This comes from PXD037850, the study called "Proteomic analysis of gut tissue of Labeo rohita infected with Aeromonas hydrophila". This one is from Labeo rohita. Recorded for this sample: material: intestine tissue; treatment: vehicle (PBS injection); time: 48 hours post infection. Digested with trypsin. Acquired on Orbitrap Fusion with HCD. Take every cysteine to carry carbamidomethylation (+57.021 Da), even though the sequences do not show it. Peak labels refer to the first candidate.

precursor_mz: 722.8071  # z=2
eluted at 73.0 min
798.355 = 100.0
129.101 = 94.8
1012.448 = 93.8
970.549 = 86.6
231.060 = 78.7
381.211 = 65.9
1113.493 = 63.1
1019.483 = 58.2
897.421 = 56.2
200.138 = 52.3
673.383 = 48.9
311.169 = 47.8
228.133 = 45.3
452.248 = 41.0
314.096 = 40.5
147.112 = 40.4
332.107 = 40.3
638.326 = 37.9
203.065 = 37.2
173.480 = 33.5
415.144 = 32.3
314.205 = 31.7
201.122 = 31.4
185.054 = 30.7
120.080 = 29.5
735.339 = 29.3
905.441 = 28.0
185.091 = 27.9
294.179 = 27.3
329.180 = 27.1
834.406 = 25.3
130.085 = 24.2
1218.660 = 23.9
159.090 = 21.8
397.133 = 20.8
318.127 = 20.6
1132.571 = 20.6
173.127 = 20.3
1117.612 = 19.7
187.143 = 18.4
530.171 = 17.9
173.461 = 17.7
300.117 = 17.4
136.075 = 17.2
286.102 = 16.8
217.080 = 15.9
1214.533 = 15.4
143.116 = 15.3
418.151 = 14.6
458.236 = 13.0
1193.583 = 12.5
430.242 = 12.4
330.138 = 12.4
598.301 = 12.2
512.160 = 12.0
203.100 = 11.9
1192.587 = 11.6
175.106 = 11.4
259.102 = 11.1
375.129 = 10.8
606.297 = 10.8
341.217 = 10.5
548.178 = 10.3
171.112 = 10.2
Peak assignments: 147.112: y1; 294.179: y2; 381.211: y3; 452.248: y4; 638.326: y5; 798.355: y6; 897.421: y7; 1012.448: y8; 1113.493: y9; 1214.533: y10; 231.060: b2; 332.107: b3; 548.178: b5; 129.101: y1-H2O; 130.085: y1-NH3; 314.096: b3-H2O; 415.144: b4-H2O; 530.171: b5-H2O; 203.065: a2; 175.106: int TT-CO; 185.091: int TT-H2O; 203.100: int TT; 217.080: int DT; 300.117: int DTT-H2O; 318.127: int DTT; 375.129: int DVC; 418.151: int CWA; 120.080: imm F; 159.090: imm W
Putative peptide: DDTTDVCWASFK, 99%
Modifications: only the fixed ones
Calculated monoisotopic mass: 1443.5976 Da
Mass error: +1.4 ppm
Explained intensity: 55%
Bond coverage: 10 of 11
Protein: Coactosin-like protein (ROHU_022040, A0A498N767)
Residues: 19-30
Taxon: Labeo rohita
Neutral mass: 1443.600 Da
Order not fixed by the main ion series: none